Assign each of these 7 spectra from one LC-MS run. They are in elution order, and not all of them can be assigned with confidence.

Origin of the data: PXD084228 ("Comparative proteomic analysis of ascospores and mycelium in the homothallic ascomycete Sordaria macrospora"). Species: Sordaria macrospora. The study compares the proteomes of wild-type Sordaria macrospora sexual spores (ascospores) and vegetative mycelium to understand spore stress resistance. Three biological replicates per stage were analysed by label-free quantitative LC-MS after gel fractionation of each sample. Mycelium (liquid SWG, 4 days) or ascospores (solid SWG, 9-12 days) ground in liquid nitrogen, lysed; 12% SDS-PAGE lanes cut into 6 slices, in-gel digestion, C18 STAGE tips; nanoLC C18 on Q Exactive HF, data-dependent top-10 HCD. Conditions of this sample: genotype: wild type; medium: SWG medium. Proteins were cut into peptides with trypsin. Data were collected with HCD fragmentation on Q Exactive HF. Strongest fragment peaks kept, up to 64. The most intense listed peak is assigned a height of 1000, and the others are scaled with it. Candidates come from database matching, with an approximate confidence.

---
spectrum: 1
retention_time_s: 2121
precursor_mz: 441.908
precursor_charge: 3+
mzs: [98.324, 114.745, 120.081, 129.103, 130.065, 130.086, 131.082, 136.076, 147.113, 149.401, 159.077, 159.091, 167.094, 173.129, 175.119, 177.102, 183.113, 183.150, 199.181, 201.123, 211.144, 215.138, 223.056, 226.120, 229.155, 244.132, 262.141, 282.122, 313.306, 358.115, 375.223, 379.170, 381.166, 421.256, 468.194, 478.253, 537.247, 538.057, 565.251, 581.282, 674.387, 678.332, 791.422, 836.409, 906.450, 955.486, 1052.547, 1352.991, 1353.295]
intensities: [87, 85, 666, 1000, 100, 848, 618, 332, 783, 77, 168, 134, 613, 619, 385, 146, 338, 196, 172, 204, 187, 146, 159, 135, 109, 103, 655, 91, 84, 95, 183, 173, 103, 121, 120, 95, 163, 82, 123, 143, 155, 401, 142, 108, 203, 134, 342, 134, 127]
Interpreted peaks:
- y1-H2O, 129.103
- y1-NH3, 130.086
- y1, 147.113
- y2, 262.141
- a2, 173.129
- internal PSH(cam)WL, 678.332
- y8, 1052.547
- b2-H2O, 183.113
- b2, 201.123
- y3, 375.223
- internal PSH(cam), 379.170
- y5, 674.387
- internal SH(cam)WL, 581.282
- internal PSH(cam)WLL, 791.422
- imm W, 159.091
- y7, 955.486
- internal PSH(cam)W, 565.251
- b7, 836.409
- y2-H2O, 244.132
- y7^2, 478.253
Best hit: LSAPSH(cam)WLLDK
Confidence: moderate

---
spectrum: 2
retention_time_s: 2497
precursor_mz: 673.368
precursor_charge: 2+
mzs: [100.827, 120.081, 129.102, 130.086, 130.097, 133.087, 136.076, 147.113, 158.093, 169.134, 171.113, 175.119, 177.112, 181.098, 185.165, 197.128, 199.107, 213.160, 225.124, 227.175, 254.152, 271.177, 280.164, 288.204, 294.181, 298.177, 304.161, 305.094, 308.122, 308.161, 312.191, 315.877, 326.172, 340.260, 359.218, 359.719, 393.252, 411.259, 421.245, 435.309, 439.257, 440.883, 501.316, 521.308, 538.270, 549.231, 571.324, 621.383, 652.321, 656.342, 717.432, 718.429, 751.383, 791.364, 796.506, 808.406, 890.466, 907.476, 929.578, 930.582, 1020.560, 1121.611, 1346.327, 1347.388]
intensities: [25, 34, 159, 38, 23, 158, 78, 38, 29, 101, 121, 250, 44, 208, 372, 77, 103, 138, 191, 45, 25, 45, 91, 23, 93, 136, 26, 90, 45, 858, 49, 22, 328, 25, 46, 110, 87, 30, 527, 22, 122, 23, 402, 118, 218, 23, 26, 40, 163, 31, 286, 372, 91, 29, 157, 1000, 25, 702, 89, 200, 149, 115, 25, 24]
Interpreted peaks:
- y7, 808.406
- b3-H2O, 308.161
- y8, 907.476
- b4-H2O, 421.245
- internal LV-CO, 185.165
- b3, 326.172
- y1, 175.119
- y4, 538.270
- internal PT-H2O, 181.098
- b2, 225.124
- y5, 652.321
- y9, 1020.560
- internal LV, 213.160
- a3, 298.177
- b4, 439.257
- internal PT-CO, 171.113
- y10, 1121.611
- internal PT, 199.107
- internal PTL-H2O, 294.181
- y6, 751.383
- a2, 197.128
- internal PTL, 312.191
- a4, 411.259
- y1-NH3, 158.093
- y2, 304.161
Best hit: (fo)-VPTLVGVNPHER
Confidence: high
Backbone bonds with an ion: 9 of 11

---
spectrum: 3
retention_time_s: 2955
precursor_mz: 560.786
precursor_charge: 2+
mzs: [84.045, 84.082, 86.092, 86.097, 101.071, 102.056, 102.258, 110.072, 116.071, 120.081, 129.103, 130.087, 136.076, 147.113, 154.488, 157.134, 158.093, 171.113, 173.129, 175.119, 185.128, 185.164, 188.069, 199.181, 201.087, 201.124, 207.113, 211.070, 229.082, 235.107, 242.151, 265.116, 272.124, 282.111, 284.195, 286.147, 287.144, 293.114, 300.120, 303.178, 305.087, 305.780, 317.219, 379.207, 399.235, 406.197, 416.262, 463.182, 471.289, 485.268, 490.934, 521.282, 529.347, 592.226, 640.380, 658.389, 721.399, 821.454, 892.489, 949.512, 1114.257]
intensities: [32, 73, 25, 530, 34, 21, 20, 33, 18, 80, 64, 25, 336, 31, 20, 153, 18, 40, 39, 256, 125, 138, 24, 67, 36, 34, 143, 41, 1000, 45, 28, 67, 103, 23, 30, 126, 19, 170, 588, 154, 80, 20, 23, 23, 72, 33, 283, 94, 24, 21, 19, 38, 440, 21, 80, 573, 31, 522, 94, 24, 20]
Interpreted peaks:
- b2, 229.082
- b3, 300.120
- y5, 658.389
- imm L/I, 86.097
- y6, 821.454
- y4, 529.347
- imm Y, 136.076
- y3, 416.262
- y1, 175.119
- internal YE, 293.114
- y2, 303.178
- internal AY-CO, 207.113
- a3, 272.124
- b4, 463.182
- y7, 892.489
- y5-H2O, 640.380
- y3-NH3, 399.235
- internal AY, 235.107
- b2-H2O, 211.070
- a2, 201.087
- imm Q, 101.071
- internal YEI, 406.197
- imm E-H2O, 84.045
- internal IQ, 242.151
- b3-H2O, 282.111
- b5, 592.226
- imm E, 102.056
- y1-NH3, 158.093
Best hit: (fo)-EAAYEIIQR
Confidence: high
Backbone bonds with an ion: 7 of 8

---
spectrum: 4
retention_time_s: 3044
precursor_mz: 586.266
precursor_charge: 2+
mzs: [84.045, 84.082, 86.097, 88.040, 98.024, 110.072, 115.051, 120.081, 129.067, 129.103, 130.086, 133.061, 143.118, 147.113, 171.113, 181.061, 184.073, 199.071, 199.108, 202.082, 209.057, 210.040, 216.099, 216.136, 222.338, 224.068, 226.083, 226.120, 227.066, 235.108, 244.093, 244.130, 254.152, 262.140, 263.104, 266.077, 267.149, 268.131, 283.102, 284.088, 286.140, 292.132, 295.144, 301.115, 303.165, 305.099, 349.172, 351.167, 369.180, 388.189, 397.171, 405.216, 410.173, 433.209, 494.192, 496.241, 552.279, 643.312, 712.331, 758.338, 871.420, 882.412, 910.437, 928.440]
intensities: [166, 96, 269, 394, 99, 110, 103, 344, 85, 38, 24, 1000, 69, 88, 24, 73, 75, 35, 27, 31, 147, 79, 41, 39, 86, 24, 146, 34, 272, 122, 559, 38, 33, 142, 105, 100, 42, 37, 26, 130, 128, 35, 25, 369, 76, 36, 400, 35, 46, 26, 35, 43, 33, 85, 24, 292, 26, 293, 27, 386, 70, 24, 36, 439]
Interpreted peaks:
- b2, 244.093
- y8, 928.440
- y3, 349.172
- a1, 88.040
- y6, 758.338
- b3, 301.115
- imm F, 120.081
- y5, 643.312
- y4, 496.241
- b2-NH3, 227.066
- imm L/I, 86.097
- imm Q-NH3, 84.045
- b2-H2O, 226.083
- y2, 262.140
- b3-NH3, 284.088
- internal GID, 286.140
- internal FS, 235.108
- internal DF, 263.104
- imm K-NH3, 84.082
- y1, 147.113
- internal GIDF, 433.209
- y7, 871.420
- internal GI-CO, 143.118
- internal FF-CO, 267.149
- a2, 216.099
- y1-H2O, 129.103
- y2-H2O, 244.130
- y8-H2O, 910.437
- b4-NH3, 397.171
- internal DFF, 410.173
- b3-H2O, 283.102
- internal FF, 295.144
- internal GI, 171.113
- y1-NH3, 130.086
Best hit: DQGIDFFSS(fo)K
Confidence: high
Backbone bonds with an ion: 8 of 9

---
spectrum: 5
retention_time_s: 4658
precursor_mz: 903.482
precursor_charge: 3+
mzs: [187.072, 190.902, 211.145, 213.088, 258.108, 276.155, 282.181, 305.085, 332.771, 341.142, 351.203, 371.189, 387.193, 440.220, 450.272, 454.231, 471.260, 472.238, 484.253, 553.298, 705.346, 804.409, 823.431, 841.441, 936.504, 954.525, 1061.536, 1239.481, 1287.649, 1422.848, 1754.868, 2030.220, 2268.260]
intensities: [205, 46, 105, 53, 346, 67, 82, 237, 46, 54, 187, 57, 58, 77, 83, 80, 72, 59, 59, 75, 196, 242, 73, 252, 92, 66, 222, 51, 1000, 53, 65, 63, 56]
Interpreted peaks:
- y12, 1287.649
- b3, 258.108
- b9, 841.441
- y7, 804.409
- y10, 1061.536
- b2, 187.072
- y6, 705.346
- internal LP, 211.145
- b10-H2O, 936.504
- internal PLA, 282.181
- b5-H2O, 454.231
- b6-H2O, 553.298
- b9-H2O, 823.431
- y2, 276.155
- b10, 954.525
- b5, 472.238
- y3-H2O, 387.193
- b4, 371.189
Best hit: N(deam)AALTVGNVLPLASVPEGTVVSNVEEK
Confidence: high
Backbone bonds with an ion: 11 of 26

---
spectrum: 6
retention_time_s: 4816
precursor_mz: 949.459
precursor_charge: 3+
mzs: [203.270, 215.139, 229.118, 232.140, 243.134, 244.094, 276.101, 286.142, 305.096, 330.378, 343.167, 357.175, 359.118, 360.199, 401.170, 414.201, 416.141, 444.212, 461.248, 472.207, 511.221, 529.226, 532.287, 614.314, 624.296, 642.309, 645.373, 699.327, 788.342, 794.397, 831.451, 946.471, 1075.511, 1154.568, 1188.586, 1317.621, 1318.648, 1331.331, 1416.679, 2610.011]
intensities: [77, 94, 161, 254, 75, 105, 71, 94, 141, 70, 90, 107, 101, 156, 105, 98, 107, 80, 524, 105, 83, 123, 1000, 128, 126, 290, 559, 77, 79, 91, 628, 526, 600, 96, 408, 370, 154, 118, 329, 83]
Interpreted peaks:
- y5, 532.287
- y7, 831.451
- y9, 1075.511
- y6, 645.373
- y8, 946.471
- y4, 461.248
- y10, 1188.586
- y11, 1317.621
- b7, 642.309
- y2, 232.140
- internal DI, 229.118
- y3, 360.199
- a7, 614.314
- b7-H2O, 624.296
- b6, 529.226
- internal LEN, 357.175
- b4, 401.170
- b5, 472.207
- internal EN, 244.094
- internal GLEN, 414.201
- b12, 1154.568
- internal LE-CO, 215.139
- b3, 286.142
- b9-H2O, 794.397
- y3-NH3, 343.167
- b6-H2O, 511.221
- y4-NH3, 444.212
- b8, 699.327
- internal LE, 243.134
- internal QM(ox), 276.101
Best hit: GDIDAGIGLENVQM(ox)VELEDWLATQGR selected as M+1
Confidence: low
Other candidates: GDIDAGIGLENVQ(deam)M(ox)VELEDWLATQGR, very low; GDIDAGIGLEN(deam)VQM(ox)VELEDWLATQGR, very low

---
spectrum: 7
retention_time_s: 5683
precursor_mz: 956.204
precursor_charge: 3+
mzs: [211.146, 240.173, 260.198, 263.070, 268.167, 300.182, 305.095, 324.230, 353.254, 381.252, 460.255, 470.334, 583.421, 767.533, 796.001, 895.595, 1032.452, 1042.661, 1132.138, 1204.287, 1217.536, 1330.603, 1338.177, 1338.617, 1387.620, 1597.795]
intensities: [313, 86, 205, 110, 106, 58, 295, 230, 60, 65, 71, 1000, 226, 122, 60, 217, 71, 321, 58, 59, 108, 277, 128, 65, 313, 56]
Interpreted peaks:
- y4, 470.334
- y9, 1042.661
- internal PL, 211.146
- b12, 1387.620
- b11, 1330.603
- internal PLL, 324.230
- y5, 583.421
- y8, 895.595
- y2, 260.198
- y7, 767.533
- b2, 263.070
- b10, 1217.536
- internal IGP, 268.167
- internal LFQA, 460.255
- b8, 1032.452
- internal IGPL, 381.252
- b14, 1597.795
Best hit: DM(ox)LENYHINAIGPLLLFQAILPLLK selected as M+1
Confidence: very high
Backbone bonds with an ion: 12 of 24